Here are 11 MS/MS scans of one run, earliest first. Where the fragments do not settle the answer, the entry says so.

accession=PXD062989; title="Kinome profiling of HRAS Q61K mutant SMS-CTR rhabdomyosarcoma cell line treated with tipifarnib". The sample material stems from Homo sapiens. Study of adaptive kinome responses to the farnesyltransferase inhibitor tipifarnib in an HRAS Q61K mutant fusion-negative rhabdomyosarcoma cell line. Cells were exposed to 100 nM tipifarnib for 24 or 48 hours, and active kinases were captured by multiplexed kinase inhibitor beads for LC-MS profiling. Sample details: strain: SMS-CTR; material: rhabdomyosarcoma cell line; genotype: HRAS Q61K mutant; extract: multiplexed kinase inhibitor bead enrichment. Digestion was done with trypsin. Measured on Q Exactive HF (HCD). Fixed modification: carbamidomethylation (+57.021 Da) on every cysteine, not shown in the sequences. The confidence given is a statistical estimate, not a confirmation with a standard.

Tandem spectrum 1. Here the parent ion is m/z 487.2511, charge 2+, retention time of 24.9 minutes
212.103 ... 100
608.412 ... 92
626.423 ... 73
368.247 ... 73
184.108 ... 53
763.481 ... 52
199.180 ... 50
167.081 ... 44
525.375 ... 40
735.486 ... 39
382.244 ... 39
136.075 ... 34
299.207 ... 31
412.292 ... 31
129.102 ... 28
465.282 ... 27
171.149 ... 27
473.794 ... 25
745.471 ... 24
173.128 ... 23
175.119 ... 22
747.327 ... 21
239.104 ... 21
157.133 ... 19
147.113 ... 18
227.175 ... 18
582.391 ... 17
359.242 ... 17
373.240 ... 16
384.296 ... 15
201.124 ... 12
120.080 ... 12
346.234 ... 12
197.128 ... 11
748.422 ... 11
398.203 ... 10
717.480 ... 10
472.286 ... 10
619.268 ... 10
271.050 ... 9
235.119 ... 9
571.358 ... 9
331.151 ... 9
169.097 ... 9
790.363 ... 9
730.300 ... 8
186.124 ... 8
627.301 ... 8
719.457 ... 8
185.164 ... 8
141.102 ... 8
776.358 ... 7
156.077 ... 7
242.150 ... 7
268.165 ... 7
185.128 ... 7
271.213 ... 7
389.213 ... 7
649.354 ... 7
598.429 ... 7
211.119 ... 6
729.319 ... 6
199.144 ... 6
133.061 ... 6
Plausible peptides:
* LLQDDVDR (confidence 55%)
Annotation:
| m/z | ion |
|---|---|
| 175.119 | y1 |
| 199.180 | a2 |
| 227.175 | b2 |
| 389.213 | y3 |
| 619.268 | y5 |
| 729.319 | y6-18 |
| 730.300 | y6-17 |
| 747.327 | y6 |

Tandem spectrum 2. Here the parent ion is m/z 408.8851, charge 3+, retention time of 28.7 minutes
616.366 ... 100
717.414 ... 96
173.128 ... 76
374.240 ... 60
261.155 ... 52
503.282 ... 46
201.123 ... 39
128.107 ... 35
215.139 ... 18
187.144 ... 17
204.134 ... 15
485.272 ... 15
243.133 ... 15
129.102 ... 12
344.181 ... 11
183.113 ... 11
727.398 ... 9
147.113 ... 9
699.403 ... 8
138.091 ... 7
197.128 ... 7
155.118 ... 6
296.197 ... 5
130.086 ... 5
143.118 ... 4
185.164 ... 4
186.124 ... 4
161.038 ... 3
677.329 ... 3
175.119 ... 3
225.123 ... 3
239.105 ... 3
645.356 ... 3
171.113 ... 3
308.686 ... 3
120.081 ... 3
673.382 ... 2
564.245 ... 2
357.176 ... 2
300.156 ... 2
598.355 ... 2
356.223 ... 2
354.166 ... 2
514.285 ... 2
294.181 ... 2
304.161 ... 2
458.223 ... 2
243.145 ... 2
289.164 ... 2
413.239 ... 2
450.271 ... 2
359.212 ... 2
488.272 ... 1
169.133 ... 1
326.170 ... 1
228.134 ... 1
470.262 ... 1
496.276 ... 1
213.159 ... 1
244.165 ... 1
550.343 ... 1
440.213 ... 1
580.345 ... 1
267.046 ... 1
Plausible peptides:
* VLPTHLMEER (confidence 55%)
Annotation:
| m/z | ion |
|---|---|
| 175.119 | y1 |
| 185.164 | a2 |
| 213.159 | b2 |
| 304.161 | y2 |
| 458.223 | y7(2+) |
| 564.245 | y4 |
| 677.329 | y5 |

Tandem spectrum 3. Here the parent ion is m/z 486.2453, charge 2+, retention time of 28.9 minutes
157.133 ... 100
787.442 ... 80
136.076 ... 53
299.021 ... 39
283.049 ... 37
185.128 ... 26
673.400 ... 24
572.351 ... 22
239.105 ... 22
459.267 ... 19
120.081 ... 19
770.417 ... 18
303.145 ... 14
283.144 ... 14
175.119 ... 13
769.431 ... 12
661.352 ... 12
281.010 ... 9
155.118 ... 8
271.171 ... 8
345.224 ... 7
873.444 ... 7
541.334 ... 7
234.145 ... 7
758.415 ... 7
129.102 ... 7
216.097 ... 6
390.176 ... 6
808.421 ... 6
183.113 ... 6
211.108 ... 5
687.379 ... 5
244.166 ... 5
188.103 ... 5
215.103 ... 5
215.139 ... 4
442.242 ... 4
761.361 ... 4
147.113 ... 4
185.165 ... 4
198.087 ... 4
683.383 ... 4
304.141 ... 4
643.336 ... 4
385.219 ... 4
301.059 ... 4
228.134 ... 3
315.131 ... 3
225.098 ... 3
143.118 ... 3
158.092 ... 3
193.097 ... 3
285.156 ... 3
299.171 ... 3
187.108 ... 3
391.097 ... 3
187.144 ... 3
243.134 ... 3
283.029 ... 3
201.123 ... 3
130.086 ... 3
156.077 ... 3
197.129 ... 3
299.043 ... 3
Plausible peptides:
* YFENALSK (confidence 65%)
Annotation:
| m/z | ion |
|---|---|
| 120.081 | Imm-F |
| 129.102 | y1-18 |
| 130.086 | y1-17 |
| 136.076 | Imm-Y |
| 147.113 | y1 |
| 201.123 | y4-17(2+) |
| 234.145 | y2 |
| 283.144 | a2 |
| 643.336 | y6-18 |
| 661.352 | y6 |
| 808.421 | y7 |

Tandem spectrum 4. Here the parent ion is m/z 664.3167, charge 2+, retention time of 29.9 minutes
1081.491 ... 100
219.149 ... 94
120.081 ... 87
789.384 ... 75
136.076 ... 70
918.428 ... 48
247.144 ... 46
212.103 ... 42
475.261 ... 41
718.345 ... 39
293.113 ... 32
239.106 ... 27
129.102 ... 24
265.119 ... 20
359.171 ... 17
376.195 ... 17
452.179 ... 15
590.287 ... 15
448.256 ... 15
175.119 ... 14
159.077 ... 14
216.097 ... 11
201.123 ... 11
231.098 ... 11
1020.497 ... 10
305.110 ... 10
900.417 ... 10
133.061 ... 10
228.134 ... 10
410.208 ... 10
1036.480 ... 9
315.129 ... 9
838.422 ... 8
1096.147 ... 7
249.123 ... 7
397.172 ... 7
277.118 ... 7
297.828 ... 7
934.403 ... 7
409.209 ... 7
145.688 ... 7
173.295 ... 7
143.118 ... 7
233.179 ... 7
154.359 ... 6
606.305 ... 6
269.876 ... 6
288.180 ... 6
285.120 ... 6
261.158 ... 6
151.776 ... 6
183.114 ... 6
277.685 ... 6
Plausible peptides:
* FVYEAQDVGSGR (confidence 99%)
Molecular formula: C58H86N16O20
Backbone bonds with an ion: 8 of 11
Annotation:
| m/z | ion |
|---|---|
| 120.081 | Imm-F |
| 136.076 | Imm-Y |
| 175.119 | y1 |
| 219.149 | a2 |
| 247.144 | b2 |
| 265.119 | int(YE-28) |
| 293.113 | int(YE) |
| 315.129 | int(AQD) |
| 359.171 | y4-17 |
| 376.195 | y4 |
| 410.208 | b3 |
| 475.261 | y5 |
| 590.287 | y6 |
| 718.345 | y7 |
| 789.384 | y8 |
| 900.417 | y9-18 |
| 918.428 | y9 |
| 1081.491 | y10 |

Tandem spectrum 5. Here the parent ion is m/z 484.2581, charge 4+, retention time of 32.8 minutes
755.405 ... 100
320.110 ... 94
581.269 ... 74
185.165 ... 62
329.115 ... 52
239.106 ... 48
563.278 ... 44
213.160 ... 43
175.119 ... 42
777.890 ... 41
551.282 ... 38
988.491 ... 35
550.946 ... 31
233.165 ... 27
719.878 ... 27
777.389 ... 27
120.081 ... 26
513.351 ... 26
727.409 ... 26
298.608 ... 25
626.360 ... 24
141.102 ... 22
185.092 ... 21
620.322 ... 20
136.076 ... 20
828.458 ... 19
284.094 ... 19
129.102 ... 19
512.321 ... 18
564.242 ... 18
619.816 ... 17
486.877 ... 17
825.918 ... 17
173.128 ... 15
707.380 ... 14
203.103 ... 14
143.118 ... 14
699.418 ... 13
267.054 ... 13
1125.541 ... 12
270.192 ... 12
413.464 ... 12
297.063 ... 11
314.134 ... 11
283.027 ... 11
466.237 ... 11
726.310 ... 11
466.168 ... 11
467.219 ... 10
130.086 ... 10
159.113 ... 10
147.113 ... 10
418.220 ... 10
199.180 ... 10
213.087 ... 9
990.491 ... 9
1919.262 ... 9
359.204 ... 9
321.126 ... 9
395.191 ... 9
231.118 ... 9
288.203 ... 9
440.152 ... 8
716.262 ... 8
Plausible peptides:
* IVAPDTVIHCEGEPIKR (confidence 98%)
Molecular formula: C84H140N24O26S
Backbone bonds with an ion: 11 of 16
Annotation:
| m/z | ion |
|---|---|
| 175.119 | y1 |
| 185.165 | a2 |
| 213.160 | b2 |
| 314.134 | int(PDT) |
| 413.464 | y14(4+) |
| 513.351 | y4 |
| 550.946 | y14(3+) |
| 551.282 | y14(3+) 13C |
| 563.278 | y9(2+) |
| 619.816 | y10(2+) |
| 620.322 | y10(2+) 13C |
| 699.418 | y6 |
| 719.878 | y12(2+) |
| 777.389 | y13(2+) |
| 777.890 | y13(2+) 13C |
| 825.918 | y14(2+) |
| 828.458 | y7 |
| 988.491 | y8 |
| 1125.541 | y9 |

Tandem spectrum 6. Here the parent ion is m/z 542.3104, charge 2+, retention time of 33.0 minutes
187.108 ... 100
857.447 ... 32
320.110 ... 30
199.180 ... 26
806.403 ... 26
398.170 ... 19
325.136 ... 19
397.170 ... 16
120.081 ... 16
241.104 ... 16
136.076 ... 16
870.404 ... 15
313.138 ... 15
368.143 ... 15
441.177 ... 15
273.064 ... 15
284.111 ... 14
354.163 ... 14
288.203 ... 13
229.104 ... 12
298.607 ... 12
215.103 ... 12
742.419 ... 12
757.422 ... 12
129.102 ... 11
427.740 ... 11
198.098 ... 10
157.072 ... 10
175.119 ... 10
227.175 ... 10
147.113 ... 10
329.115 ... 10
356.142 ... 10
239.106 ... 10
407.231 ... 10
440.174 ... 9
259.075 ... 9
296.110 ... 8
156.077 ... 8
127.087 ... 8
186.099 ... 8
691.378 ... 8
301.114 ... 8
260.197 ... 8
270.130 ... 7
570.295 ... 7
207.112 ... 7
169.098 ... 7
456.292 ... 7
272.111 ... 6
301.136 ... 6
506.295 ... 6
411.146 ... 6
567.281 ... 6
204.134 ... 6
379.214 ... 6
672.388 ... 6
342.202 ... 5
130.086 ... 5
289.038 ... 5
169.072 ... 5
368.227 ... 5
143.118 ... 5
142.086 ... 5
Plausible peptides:
* LLDAQSAPLR (confidence 65%)
Annotation:
| m/z | ion |
|---|---|
| 175.119 | y1 |
| 199.180 | a2 |
| 227.175 | b2 |
| 288.203 | y2 |
| 342.202 | b3 |
| 368.227 | y3-17 |
| 456.292 | y4 |
| 742.419 | y7 |
| 857.447 | y8 |

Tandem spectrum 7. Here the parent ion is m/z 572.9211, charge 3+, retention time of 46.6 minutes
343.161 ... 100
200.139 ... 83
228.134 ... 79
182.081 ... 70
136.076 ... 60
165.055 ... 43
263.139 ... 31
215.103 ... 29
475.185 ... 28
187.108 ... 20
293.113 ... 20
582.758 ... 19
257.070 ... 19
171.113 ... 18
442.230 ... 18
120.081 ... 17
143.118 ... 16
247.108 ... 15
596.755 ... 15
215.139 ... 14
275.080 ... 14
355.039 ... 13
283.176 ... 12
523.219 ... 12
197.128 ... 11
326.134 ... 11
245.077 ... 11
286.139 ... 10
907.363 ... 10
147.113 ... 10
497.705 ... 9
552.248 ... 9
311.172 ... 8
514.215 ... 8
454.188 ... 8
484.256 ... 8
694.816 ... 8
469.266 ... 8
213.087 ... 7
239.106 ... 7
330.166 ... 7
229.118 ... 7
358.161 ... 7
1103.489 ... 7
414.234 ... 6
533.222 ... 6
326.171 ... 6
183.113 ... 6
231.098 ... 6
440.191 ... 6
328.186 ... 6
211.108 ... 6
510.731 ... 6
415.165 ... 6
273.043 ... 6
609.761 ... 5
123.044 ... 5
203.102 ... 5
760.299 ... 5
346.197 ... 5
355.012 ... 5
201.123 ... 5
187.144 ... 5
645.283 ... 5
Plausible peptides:
* VADPDHDHTGFLTEY (confidence 85%)
Molecular formula: C76H105N19O27
Backbone bonds with an ion: 5 of 14
Annotation:
| m/z | ion |
|---|---|
| 120.081 | Imm-F |
| 136.076 | Imm-Y |
| 143.118 | a2 |
| 171.113 | b2 |
| 182.081 | y1 |
| 286.139 | b3 |
| 293.113 | y2-18 |
| 514.215 | b10-18(2+) |
| 523.219 | b10(2+) |
| 596.755 | b11(2+) |
| 694.816 | b13-18(2+) |

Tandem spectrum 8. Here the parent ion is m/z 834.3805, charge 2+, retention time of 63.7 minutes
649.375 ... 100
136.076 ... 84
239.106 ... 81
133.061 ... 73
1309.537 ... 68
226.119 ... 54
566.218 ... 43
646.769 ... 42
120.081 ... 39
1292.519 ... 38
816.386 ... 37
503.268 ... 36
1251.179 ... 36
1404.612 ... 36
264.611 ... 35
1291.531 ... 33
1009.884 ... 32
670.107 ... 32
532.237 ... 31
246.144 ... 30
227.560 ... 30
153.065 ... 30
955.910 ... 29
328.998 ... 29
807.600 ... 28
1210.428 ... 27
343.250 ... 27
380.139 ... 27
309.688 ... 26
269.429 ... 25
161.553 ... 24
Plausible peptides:
* SYEGEEDTPMGLLLGG (confidence 80%)
Annotation:
| m/z | ion |
|---|---|
| 133.061 | y2 |
| 136.076 | Imm-Y |
| 246.144 | y3 |
| 380.139 | b3 |
| 566.218 | b5 |
| 1291.531 | b12-18 |
| 1309.537 | b12 |
| 1404.612 | b13-18 |

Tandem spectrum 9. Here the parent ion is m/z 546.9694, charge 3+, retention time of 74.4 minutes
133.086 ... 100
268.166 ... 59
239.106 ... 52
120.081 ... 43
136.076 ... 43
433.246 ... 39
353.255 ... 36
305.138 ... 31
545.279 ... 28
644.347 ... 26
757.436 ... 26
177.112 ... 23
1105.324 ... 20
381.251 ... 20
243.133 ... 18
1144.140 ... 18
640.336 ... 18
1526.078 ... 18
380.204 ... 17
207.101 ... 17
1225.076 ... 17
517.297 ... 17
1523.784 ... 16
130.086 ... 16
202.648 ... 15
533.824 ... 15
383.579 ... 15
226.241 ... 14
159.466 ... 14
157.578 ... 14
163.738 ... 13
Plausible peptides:
* QAAQQLLEIVQNQR (confidence 85%)
Molecular formula: C69H119N23O23
Backbone bonds with an ion: 4 of 13
Annotation:
| m/z | ion |
|---|---|
| 545.279 | y4 |
| 640.336 | b6 |
| 644.347 | y5 |
| 757.436 | y6 |

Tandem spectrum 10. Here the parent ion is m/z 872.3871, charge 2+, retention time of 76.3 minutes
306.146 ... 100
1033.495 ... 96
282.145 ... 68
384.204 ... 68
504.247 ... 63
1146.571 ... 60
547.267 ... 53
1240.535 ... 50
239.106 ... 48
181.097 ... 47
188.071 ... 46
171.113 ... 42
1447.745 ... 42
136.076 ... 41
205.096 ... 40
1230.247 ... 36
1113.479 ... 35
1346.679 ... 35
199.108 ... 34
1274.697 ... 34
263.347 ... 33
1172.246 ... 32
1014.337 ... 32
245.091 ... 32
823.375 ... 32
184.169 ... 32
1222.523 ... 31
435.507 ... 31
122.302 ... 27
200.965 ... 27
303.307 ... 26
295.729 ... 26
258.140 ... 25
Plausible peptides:
* VFHYFESNSEPTTW (confidence 90%)
Molecular formula: C82H106N18O25
Backbone bonds with an ion: 6 of 13
Annotation:
| m/z | ion |
|---|---|
| 136.076 | Imm-Y |
| 205.096 | y1 |
| 306.146 | y2 |
| 384.204 | b3 |
| 504.247 | y4 |
| 547.267 | b4 |
| 823.375 | b6 |
| 1222.523 | b10-18 |
| 1240.535 | b10 |

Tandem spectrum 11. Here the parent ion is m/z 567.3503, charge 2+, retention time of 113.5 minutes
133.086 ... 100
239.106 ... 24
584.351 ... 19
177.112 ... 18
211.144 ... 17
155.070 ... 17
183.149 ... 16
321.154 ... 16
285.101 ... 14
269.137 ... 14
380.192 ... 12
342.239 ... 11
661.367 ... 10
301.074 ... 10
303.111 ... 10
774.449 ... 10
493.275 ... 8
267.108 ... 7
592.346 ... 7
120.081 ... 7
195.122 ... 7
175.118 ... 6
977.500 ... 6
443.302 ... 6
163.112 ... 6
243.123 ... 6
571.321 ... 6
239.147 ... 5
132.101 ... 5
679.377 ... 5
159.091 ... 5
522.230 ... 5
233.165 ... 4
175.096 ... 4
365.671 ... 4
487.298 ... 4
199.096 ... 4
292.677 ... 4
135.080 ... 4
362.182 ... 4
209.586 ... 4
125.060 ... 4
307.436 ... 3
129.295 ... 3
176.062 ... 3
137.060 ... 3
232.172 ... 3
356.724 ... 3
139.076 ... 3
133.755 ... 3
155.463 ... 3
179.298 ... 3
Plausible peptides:
* EHLLVSIPLL (confidence 99%)
Molecular formula: C54H92N12O14
Backbone bonds with an ion: 7 of 9
Annotation:
| m/z | ion |
|---|---|
| 132.101 | y1 |
| 267.108 | b2 |
| 342.239 | y3 |
| 362.182 | b3-18 |
| 380.192 | b3 |
| 493.275 | b4 |
| 592.346 | b5 |
| 661.367 | b6-18 |
| 679.377 | b6 |
| 774.449 | b7-18 |